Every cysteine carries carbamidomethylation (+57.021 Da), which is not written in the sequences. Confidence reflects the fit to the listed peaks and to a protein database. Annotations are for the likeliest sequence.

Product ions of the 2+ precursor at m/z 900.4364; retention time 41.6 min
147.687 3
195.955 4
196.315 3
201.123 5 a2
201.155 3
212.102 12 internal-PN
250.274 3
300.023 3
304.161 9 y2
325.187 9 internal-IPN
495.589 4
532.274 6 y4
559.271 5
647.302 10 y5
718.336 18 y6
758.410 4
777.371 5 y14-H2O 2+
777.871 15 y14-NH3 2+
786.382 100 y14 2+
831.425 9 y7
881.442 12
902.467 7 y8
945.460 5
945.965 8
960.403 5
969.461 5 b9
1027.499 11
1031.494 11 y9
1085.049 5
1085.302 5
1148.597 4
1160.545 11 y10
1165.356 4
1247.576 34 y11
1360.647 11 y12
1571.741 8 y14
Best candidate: DIPNLSEEALADLDER, 0.99
Mods: none
Calculated monoisotopic mass: 1798.8585 Da
Error: -0.1 ppm
Share of listed intensity explained: 76%
Backbone bonds with an ion: 11 of 15
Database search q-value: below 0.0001
Measured neutral mass: 1798.858 Da
Order taken from the database: D1-I2, P3-N4, L13-D14, E15-R16

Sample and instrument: The analysed material came from Ferrimicrobium acidiphilum DSM 19497. Experimental condition: strain: DSM 19497; material: cells. The proteins underwent trypsin digestion. The instrument was Orbitrap Fusion, and the fragmentation method was HCD.